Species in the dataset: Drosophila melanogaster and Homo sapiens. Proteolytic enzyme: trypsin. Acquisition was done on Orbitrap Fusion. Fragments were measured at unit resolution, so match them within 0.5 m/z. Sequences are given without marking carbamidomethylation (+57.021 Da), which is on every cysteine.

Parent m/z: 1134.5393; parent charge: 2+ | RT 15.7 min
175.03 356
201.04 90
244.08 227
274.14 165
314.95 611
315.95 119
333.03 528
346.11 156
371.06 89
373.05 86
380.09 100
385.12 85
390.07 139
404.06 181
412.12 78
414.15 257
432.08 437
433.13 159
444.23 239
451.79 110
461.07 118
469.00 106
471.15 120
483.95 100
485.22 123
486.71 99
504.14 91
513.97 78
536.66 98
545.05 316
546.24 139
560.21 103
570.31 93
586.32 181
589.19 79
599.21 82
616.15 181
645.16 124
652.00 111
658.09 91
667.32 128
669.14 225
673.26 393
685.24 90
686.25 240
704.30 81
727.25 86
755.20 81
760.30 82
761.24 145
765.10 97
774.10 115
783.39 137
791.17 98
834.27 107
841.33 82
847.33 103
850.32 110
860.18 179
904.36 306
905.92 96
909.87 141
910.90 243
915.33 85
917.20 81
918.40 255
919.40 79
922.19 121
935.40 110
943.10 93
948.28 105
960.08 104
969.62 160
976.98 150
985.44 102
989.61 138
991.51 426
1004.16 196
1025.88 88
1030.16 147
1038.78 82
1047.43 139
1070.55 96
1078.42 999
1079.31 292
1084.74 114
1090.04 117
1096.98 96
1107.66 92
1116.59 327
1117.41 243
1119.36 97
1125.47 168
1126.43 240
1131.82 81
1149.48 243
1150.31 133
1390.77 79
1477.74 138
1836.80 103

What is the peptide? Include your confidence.
SSSAVGNTSSGPSASSGSSGATGLVR (confident)

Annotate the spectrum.
- 175.03: y1 +R
- 274.14: y2 +V
- 444.23: y4 +GL
- 545.05: y5 +T
- 616.15: y6 +A
- 673.26: y7 +G
- 760.30: y8 +S
- 847.33: y9 +S
- 904.36: y10 +G
- 991.51: y11 +S
- 1078.42: y12 +S
- 1149.48: y13 +A
- 667.32: y15²⁺ +PS
- 1390.77: y16 +G
- 1477.74: y17 +S
- 1836.80: y21
- 1047.43: y24²⁺ +SAV
- 333.03: b4
- 432.08: b5 +V
- 704.30: b8 +GNT
- 791.17: b9 +S
- 935.40: b11 +SG
- 1119.36: b13 +PS
- 599.21: y6-NH3
- 244.08: b3-H2O
- 314.95: b4-H2O
- 414.15: b5-H2O
- 471.15: b6-H2O
- 686.25: b8-H2O
- 860.18: b10-H2O
- 917.20: b11-H2O
- 404.06: a5
- 461.07: a6
- 850.32: a10
- 1125.47: precursor-H2O²⁺
- 433.13: b5+i
- 546.24: y5+i
- 1079.31: y12+i
- 1150.31: y13+i

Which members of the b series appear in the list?
b4, b5, b8, b9, b11 and b13.